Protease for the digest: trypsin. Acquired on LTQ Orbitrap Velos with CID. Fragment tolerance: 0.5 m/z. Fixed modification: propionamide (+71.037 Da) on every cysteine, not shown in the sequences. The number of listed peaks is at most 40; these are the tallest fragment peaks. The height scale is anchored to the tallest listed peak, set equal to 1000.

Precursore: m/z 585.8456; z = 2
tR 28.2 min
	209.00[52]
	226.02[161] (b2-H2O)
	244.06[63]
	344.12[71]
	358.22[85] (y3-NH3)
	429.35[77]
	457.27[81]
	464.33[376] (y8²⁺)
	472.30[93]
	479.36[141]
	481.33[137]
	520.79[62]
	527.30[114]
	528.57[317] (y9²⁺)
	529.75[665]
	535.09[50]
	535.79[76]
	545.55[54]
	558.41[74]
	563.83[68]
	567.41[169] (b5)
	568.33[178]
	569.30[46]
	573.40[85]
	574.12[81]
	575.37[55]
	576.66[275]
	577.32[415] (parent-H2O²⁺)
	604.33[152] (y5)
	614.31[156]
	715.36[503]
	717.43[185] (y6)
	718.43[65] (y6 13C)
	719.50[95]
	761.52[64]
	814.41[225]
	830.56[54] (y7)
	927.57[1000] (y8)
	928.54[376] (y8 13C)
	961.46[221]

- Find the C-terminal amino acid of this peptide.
  Arginine, R.

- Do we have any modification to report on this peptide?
  Nope.

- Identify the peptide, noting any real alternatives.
  DKPIITQISR [very likely]; alternatively DKPLITQISR [long shot]
These differ only by I and L, which have the same mass.